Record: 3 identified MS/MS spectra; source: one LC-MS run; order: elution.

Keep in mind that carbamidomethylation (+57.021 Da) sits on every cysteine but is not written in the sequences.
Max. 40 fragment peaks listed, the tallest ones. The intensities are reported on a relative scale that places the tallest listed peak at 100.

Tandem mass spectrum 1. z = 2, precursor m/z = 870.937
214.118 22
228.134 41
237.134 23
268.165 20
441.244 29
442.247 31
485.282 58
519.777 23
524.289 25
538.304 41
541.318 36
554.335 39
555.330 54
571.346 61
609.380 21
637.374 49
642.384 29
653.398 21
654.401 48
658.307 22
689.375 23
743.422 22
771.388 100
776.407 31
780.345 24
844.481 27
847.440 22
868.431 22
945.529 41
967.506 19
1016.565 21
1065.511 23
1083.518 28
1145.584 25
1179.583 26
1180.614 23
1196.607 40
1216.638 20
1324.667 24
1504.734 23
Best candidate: FLGHNGEINTIQGNLN (fairly confident, 85%) / none of these (doubtful, 15%)
PTMs: none
Chemical formula: C75H117N23O25
Calculated monoisotopic mass: 1739.8591 Da
Intensity explained: 16%
Bond coverage: 4 of 15
Peptide ends: one end was not made by the enzyme
Explained peaks: 228.134 y2-18; 868.431 b8; 1065.511 b10-18; 1083.518 b10; 1179.583 b11-17; 1196.607 b11; 1324.667 b12

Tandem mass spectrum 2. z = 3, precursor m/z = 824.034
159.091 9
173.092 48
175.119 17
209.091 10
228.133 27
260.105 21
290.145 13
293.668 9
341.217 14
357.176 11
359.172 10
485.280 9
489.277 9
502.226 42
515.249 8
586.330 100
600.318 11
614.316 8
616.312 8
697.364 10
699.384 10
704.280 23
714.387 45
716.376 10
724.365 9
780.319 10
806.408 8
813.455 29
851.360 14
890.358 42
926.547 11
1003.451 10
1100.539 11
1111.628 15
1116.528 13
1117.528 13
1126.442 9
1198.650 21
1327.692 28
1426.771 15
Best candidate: VQEVPHEGAMCDLLWSDPDDR at M+1 (fairly confident, 90%)
PTMs: only the fixed ones
Chemical formula: C104H157N29O37S2
Calculated monoisotopic mass: 2468.0737 Da
Intensity explained: 32%
Bond coverage: 9 of 20
Explained peaks: 159.091 imm W; 175.119 y1; 228.133 b2; 260.105 GAM internal; 290.145 y2; 357.176 b3; 502.226 y4; 704.280 y6; 890.358 y7; 1003.451 y8; 1116.528 y9; 1117.528 y9 isotope

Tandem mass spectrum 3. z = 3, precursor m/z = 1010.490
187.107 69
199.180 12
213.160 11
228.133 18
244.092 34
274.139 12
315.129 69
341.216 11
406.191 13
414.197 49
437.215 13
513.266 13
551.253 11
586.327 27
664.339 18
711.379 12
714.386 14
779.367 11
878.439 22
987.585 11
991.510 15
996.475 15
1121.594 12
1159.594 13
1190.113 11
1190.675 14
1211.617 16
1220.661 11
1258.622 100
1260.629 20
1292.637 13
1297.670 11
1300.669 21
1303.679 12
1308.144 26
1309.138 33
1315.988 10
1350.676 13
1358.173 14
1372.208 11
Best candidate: DAGAVVPTSYEAFEGAIKEAFEQLVSDGK at M+1 (fairly confident, 90%)
PTMs: none
Chemical formula: C135H206N32O47
Calculated monoisotopic mass: 3027.4713 Da
Intensity explained: 39%
Bond coverage: 6 of 28
Explained peaks: 187.107 y2-17; 213.160 LV internal; 228.133 GAV internal; 244.092 b3; 315.129 b4; 341.216 QLV internal; 406.191 y4; 414.197 b5; 513.266 b6; 1308.144 y24^2+; 1350.676 y12

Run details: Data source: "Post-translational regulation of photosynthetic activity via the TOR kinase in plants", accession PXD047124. The sample was obtained from Nicotiana benthamiana. Agroinfiltrated leaves; biotin-labelled proteins enriched on streptavidin beads, or GFP-fusions immunoprecipitated with anti-GFP nanobody beads; on-bead or S-trap trypsin digestion; C18 nanoLC, Q Exactive Plus positive mode, top-10 DDA. Recorded for this sample: material: leaf; treatment: AZD-8055 (TOR inhibitor); dose: 10 µM. Protein digestion was performed with trypsin. MS2 fragmentation method: HCD.